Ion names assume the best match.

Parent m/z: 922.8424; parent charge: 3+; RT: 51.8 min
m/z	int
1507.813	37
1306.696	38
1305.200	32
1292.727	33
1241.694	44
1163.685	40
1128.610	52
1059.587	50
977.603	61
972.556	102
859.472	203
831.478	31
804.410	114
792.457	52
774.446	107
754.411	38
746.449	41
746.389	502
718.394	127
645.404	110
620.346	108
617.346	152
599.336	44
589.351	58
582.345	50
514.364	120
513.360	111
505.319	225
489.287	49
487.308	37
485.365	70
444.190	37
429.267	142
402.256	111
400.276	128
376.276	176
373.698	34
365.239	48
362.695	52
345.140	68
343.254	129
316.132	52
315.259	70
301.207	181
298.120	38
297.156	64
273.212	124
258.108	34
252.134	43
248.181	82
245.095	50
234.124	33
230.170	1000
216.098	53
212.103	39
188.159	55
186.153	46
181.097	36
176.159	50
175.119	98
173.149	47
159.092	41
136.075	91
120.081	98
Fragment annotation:
- 376.276: y1
- 505.319: y2
- 620.346: y3
- 977.603: y4
- 1163.685: y5
- 582.345: y5^2
- 1292.727: y6
- 1507.813: y8
- 754.411: y8^2
- 301.207: b1
- 402.256: b2
- 489.287: b3
- 617.346: b4
- 746.389: b5
- 859.472: b6
- 972.556: b7
- 1059.587: b8
- 487.308: y2-18
- 599.336: b4-18
- 1128.610: b9-18
- 1241.694: b10-18
- 273.212: a1
- 589.351: a4
- 718.394: a5
- 831.478: a6
- 345.140: internal-SQE
- 444.190: internal-QEW
- 159.092: immonium W
- 230.170: tag ion
Peptide call: (tmt)-ATSQEILSSISQEWK(tmt)DEK(tmt) [99%]
Elemental formula: C113[13C]12H203N26[15N]3O40
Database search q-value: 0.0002
Neutral mass: 2765.505 Da

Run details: organism=Rattus norvegicus. Conditions of this sample: material: whole brain. Enzyme used for proteolysis: trypsin. Instrument: Orbitrap Fusion (fragmentation by HCD).